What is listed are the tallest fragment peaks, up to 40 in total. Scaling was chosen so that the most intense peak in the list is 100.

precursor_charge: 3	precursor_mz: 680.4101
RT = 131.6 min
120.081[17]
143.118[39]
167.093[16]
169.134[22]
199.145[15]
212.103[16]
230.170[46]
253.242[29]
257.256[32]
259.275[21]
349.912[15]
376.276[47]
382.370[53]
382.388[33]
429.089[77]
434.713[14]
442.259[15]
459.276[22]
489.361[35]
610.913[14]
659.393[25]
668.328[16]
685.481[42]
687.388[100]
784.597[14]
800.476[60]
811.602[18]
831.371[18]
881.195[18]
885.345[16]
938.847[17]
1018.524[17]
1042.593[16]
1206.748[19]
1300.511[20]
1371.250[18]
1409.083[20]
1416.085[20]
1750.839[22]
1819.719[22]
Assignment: [TMT6plex]-TQVELIEPTNPVLK[TMT6plex]
Confidence: 99%
Alternative assignments: none in contention
Modifications: a TMT 6/10/11-plex tag on the N-terminus and a TMT 6/10/11-plex tag on K14; Elemental formula: C87[13C]8H161N19[15N]2O27; Calculated mass: 2038.2080 Da; Intensity explained: 36%; Bond coverage: 7 of 13; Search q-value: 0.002; Neutral mass: 2038.208 Da; Stretches of unproven order: T1-Q2, V3-E4, I6-E7, P8-N10, P11-V12
Annotation:
230.170: intact tag
376.276: y1
459.276: b2
489.361: y2
659.393: a4
685.481: y4
687.388: b4
800.476: b5
1042.593: b7

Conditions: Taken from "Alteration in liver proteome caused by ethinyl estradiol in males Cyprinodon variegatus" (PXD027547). The sample comes from Cyprinodon variegatus. Conditions of this sample: run type: fraction series; material: liver; sex: male; TMT mix: 5 ethinyl estradiol 100 ng/L pools and 5 solvent control (DMSO) pools; time: 7 days exposure. Protein cleavage by trypsin. MS instrument: LTQ Orbitrap Elite.